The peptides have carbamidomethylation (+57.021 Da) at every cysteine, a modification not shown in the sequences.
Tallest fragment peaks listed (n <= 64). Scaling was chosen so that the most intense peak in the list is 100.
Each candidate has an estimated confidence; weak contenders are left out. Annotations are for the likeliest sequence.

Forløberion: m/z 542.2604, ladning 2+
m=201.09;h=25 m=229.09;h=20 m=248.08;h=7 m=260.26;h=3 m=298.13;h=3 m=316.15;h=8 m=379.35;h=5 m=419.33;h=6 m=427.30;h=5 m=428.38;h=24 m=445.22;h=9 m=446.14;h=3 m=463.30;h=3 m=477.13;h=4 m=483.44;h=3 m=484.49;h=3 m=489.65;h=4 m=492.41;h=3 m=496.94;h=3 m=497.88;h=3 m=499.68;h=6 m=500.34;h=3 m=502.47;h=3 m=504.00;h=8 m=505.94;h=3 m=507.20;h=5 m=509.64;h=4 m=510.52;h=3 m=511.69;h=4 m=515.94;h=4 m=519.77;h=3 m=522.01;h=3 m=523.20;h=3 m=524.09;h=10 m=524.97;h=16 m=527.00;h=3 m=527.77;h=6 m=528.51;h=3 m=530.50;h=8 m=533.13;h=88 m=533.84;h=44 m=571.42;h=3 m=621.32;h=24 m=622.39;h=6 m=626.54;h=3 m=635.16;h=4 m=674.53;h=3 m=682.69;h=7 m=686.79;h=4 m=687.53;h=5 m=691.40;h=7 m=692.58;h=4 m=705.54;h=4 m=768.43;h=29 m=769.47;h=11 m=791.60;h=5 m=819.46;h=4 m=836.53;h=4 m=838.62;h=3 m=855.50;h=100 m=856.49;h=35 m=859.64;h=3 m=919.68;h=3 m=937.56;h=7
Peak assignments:
248.08	y2
379.35	y3
507.20	y4
621.32	y5
768.43	y6
855.50	y7
428.38	y7(2+)
229.09	b2
316.15	b3
463.30	b4
937.56	b8
298.13	b3-H2O
445.22	b4-H2O
201.09	a2
533.13	prec-H2O(2+)
446.14	b4-H2O iso1
622.39	y5 iso1
769.47	y6 iso1
856.49	y7 iso1
Assignment: DLSFNQMTK
Assignment confidence: 99%
Precursor mass error: -0.4 ppm
Bond coverage: 7 of 8
Precursor neutral mass: 1082.506 Da

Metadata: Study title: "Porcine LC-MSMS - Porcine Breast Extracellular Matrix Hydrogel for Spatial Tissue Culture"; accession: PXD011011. Sample: Sus scrofa domesticus. The sample: material: decellularized breast fatty tissue extracellular matrix. The proteins underwent trypsin digestion. Acquisition instrument: LTQ Orbitrap Elite. Fragment tolerance: 0.5 m/z.